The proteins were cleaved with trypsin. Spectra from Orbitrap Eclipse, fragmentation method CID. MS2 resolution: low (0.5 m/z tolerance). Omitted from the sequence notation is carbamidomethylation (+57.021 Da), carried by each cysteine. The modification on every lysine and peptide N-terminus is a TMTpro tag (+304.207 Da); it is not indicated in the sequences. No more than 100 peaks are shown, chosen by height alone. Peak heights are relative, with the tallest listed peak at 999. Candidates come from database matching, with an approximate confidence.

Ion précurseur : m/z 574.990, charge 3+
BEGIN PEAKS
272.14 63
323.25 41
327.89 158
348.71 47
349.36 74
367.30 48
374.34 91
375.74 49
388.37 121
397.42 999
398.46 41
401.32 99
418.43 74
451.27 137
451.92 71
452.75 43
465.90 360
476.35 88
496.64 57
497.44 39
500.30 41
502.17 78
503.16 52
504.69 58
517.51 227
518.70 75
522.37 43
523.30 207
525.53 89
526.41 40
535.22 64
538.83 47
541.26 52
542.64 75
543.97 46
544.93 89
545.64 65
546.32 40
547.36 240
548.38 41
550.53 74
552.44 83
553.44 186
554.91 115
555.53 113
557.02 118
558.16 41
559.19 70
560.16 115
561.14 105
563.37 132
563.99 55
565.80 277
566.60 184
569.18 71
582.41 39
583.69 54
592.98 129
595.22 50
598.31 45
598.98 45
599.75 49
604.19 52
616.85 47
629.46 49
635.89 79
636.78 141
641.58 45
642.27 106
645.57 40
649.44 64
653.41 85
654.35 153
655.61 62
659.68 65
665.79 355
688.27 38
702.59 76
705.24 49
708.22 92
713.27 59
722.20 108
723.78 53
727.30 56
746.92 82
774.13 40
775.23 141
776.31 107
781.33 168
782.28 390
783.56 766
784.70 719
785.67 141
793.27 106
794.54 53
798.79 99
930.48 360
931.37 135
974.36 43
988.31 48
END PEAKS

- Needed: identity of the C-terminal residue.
  R (arginine).

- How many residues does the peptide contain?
  Residues: 11.

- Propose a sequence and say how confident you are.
  LVHFEPHMRPR - 0.99

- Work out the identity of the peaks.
  - 272.14: y2
- 327.89: b3^2
- 397.42: y6^2
- 401.32: b4^2
- 465.90: b5^2
- 559.19: y4
- 653.41: y10^2
- 654.35: b3
- 775.23: b10^2
- 783.56: b4-H2O
- 793.27: y6
- 930.48: b5
- 931.37: b5+i